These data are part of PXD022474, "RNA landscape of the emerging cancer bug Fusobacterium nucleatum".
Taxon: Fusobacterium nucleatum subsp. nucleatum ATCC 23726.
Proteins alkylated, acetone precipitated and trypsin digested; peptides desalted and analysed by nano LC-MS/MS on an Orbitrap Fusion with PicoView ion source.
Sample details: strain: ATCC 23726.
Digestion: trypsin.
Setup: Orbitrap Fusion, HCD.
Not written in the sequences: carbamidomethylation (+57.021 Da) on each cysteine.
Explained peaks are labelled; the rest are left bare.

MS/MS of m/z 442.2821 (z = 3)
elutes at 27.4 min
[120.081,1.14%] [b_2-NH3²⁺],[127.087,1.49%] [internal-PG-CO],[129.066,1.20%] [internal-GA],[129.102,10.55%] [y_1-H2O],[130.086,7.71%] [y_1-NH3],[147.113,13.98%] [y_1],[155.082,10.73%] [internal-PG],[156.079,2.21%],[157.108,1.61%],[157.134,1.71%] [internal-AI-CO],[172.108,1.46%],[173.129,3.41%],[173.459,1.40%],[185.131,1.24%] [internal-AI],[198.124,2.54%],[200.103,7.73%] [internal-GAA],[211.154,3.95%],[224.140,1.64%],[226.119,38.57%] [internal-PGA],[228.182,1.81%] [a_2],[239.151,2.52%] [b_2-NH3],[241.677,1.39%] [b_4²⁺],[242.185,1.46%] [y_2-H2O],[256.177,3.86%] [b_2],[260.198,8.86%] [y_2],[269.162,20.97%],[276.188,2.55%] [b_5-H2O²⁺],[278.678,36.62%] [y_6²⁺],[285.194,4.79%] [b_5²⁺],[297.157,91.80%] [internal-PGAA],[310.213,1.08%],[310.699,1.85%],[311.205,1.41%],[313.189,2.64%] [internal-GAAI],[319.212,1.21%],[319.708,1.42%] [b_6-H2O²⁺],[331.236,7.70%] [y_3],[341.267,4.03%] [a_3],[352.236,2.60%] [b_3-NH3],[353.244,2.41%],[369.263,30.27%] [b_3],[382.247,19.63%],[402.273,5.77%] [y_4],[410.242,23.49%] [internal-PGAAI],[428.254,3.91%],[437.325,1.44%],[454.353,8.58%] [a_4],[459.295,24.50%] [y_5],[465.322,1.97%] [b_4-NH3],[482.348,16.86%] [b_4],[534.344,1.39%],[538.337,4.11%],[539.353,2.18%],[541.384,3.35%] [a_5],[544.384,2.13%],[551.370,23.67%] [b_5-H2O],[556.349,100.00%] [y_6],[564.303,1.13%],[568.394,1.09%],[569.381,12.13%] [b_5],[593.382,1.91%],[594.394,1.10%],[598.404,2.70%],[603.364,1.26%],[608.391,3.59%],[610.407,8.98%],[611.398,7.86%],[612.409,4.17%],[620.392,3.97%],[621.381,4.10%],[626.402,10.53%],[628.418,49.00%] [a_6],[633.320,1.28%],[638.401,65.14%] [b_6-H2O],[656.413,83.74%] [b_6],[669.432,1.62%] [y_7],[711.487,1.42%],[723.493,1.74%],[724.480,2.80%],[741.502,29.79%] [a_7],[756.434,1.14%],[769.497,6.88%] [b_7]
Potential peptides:
#1 RVLLSSIPGAAIK (prob. 0.99)
PTMs: none
Formula: C60H109N17O16
Theoretical neutral mass: 1323.8238 Da
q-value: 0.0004
Measured neutral mass: 1323.824 Da
Residues whose order the peaks leave open: R1-V2